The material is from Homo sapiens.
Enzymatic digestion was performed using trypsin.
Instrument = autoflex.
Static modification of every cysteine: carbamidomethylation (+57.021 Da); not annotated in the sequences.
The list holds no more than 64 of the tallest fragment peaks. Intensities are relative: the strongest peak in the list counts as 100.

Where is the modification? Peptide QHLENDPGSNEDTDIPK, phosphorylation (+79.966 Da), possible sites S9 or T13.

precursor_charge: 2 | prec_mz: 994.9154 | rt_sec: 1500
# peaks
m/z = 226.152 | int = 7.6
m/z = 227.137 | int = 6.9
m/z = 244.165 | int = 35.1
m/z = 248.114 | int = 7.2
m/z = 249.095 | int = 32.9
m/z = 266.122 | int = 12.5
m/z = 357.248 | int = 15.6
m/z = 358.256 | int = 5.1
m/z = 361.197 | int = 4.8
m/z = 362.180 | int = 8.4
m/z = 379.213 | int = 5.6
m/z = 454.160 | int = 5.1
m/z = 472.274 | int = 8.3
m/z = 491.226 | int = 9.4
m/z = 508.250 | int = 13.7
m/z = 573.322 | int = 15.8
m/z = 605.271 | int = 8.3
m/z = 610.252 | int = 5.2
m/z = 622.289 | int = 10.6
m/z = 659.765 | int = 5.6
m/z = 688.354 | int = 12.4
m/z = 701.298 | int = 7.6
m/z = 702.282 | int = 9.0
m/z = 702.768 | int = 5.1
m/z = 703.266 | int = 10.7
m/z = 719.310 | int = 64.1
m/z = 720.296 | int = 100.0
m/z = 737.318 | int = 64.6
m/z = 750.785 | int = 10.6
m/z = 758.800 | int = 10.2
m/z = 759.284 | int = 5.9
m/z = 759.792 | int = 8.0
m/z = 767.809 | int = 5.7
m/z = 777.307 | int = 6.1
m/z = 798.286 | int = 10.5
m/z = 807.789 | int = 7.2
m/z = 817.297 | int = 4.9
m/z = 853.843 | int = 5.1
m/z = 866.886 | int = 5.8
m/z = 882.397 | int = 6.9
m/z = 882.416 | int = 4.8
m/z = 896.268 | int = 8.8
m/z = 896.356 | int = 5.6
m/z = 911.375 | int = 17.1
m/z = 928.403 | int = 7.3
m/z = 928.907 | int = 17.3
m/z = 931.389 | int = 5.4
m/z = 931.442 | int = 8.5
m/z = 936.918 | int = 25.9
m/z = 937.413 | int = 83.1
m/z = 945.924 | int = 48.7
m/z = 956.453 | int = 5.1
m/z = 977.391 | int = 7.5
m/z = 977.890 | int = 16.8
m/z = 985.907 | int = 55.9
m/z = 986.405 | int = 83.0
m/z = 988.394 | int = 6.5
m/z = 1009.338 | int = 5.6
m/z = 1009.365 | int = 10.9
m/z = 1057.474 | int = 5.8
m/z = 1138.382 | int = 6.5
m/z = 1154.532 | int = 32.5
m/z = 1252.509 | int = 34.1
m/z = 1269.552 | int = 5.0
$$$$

The site that agrees with y5 at 573.322, y6 at 688.354 and y8 at 931.442 is S9 and not T13. So it is S9: QHLENDPGS[Phospho]NEDTDIPK.

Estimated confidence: near certain, 99%
Ion assignments:
227.137,y2-NH3
244.165,y2
248.114,b2-H2O
249.095,b2-NH3
266.122,b2
357.248,y3
361.197,b3-H2O
362.180,b3-NH3
379.213,b3
472.274,y4
491.226,b4-NH3
508.250,b4
573.322,y5
605.271,b5-NH3
622.289,b5
659.765,b12-H3PO4 2+
688.354,y6
719.310,b6-H2O
720.296,b6-NH3
737.318,b6
759.284,b13 2+
759.792,b13 2+ M+1
767.809,b14-H3PO4 2+
807.789,b14-H2O 2+
853.843,y15-NH3 2+
931.442,y8
945.924,precursor-H3PO4 2+
985.907,precursor-H2O 2+
986.405,precursor-NH3 2+
1057.474,y10-H3PO4
1154.532,y11-H3PO4
1252.509,y11
1269.552,y12-H3PO4